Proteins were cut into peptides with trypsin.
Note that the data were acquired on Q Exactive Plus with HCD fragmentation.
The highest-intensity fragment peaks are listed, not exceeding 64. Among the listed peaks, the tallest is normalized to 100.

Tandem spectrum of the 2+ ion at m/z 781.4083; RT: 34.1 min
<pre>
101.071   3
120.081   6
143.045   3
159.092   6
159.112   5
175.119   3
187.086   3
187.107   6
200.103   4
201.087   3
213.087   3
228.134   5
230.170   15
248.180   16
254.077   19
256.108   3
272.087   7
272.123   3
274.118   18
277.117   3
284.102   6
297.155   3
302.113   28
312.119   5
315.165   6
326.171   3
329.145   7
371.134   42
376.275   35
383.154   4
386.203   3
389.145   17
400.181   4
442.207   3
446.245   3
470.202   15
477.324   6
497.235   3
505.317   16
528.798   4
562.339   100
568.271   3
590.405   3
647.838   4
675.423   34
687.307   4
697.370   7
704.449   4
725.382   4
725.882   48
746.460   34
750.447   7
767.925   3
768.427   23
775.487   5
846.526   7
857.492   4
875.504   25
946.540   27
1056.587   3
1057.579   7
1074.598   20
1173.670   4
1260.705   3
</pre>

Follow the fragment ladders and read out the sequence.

Precursor m/z 781.4083, charge 2+, neutral mass 1560.802 Da.

The y ladder begins at 19.018 (water plus a proton) and is read from the C-terminus:
y1 376.275: +357.257 = K(+229.16)
y2 505.317: +129.042 = E
y3 562.339: +57.022 = G
y4 675.423: +113.084 = L/I
y5 746.460: +71.037 = A
y6 875.504: +129.044 = E
y7 946.540: +71.036 = A
y8 1074.598: +128.058 = Q
y9 1173.670: +99.072 = V
y10 1260.705: +87.035 = S
Last y -> MH+ (whole peptide): 301.10 = a gap (could be D + W, in either order)

Reading from the N-terminal end, the b series starts at a proton (1.007):
b2 302.113: +301.106 = a gap (could be D + W, in either order)
b3 389.145: +87.032 = S
b ion 687.307: +298.162 = residues not identified by this step

Partial sequence: {301.106}SVQAEALGEK(+229.16). L is written for L/I.

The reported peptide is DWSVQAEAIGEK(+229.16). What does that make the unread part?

301.106 = DW (calculated 301.106)
Whole peptide: calculated 1560.799 Da, measured 1560.802.

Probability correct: 99%
What each peak is: 101.071 (imm Q), 159.092 (imm W), 159.112 (internal SV-CO), 187.107 (internal SV), 200.103 (internal QA), 201.087 (internal AE), 228.134 (internal VQ), 230.170 (whole tag), 272.123 (internal AEA), 274.118 (a_2+), 284.102 (b_2-H2O+), 297.155 (internal SVQ-H2O), 302.113 (b_2+), 315.165 (internal SVQ), 329.145 (internal QAE), 371.134 (b_3-H2O+), 376.275 (y_1+), 386.203 (internal SVQA), 389.145 (b_3+), 400.181 (internal QAEA), 470.202 (b_4-H2O+), 505.317 (y_2+), 528.798 (y_8-H2O++), 562.339 (y_3+), 675.423 (y_4+), 687.307 (b_6+), 746.460 (y_5+), 857.492 (y_6-H2O+), 875.504 (y_6+), 946.540 (y_7+), 1056.587 (y_8-H2O+), 1057.579 (y_8-NH3+), 1074.598 (y_8+), 1173.670 (y_9+), 1260.705 (y_10+)